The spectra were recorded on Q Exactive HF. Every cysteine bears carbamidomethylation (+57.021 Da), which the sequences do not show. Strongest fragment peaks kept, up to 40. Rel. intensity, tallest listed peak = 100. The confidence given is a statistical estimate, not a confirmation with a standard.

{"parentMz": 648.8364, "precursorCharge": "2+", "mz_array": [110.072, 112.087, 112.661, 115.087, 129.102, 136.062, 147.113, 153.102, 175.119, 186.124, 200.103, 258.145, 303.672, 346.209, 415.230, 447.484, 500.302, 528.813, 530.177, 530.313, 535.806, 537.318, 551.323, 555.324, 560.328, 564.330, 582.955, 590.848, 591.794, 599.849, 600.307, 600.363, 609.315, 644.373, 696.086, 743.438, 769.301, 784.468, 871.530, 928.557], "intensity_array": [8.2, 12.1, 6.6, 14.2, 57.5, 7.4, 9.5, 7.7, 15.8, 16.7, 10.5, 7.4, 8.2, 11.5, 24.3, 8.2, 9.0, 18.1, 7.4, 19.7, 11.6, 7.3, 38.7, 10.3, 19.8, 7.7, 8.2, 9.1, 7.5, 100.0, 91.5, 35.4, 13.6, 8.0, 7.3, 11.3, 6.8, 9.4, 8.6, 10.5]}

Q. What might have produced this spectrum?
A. AAGAGKVTKS(+79.97)AQK
Match confidence: probable, 90%
Alternative assignments: AAGAGKVT(+79.97)KSAQK, unlikely, 5%

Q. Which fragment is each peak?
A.
147.113 → y1
346.209 → y3
200.103 → b3
555.324 → b7
784.468 → b9
129.102 → y1-H2O
258.145 → y2-NH3
415.230 → y4-H3PO4
644.373 → y6-H3PO4
743.438 → y7-H3PO4
871.530 → y8-H3PO4
928.557 → y9-H3PO4
500.302 → y10-H3PO4^2
528.813 → y11-H3PO4^2
564.330 → y12-H3PO4^2
537.318 → b7-H2O
115.087 → a2
599.849 → precursor-H3PO4^2

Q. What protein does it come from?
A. Elongation factor 1-alpha 1 (EEF1A1, P68104), residues 445 to 457; the same sequence is also encoded elsewhere (other genes: 1).

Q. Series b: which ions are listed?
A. b3, b7 and b9.